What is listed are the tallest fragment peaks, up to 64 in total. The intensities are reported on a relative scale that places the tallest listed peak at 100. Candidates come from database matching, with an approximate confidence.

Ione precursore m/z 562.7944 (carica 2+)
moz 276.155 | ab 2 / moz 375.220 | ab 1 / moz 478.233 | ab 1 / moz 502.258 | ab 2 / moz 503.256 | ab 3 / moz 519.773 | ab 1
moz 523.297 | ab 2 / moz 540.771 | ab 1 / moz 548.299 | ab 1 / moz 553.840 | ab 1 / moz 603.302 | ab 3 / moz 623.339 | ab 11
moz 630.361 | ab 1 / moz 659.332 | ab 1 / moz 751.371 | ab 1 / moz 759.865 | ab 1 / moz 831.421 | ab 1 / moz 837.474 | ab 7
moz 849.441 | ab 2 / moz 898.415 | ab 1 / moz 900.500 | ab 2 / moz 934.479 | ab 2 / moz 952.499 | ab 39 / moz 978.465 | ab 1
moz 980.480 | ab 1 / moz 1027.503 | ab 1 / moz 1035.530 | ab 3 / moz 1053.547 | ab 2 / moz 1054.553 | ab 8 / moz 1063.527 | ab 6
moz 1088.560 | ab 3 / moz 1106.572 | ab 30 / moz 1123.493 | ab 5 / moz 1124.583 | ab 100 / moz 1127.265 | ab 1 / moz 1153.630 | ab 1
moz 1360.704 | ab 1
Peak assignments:
y2: 276.155
y3: 375.220
b4: 502.258
b5: 603.302
y5: 623.339
b7-H2O: 831.421
y6: 837.474
b7: 849.441
y7-H2O: 934.479
y7: 952.499
b8: 978.465
y8-H2O: 1035.530
y8: 1053.547
prec: 1124.583
Top candidate: ATDK[hydroxyisobutyryl]TFVEK, strong
Monoisotopic mass: 1123.5761 Da | Mass error: -1.7 ppm | Intensity explained: 70% | Cleavages seen: 8 of 8 | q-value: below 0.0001 | Protein: Myosin-10 (Myh10, Q61879) | Taxon: Mus musculus | Neutral mass: 1123.574 Da | Order not fixed by the main ion series: none

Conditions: Taxonomy: Mus musculus. Sample details: material: kidney. Digestion of the proteins employed trypsin. Instrument used: timsTOF Pro. Note that fragments of known charge are reported as if singly charged.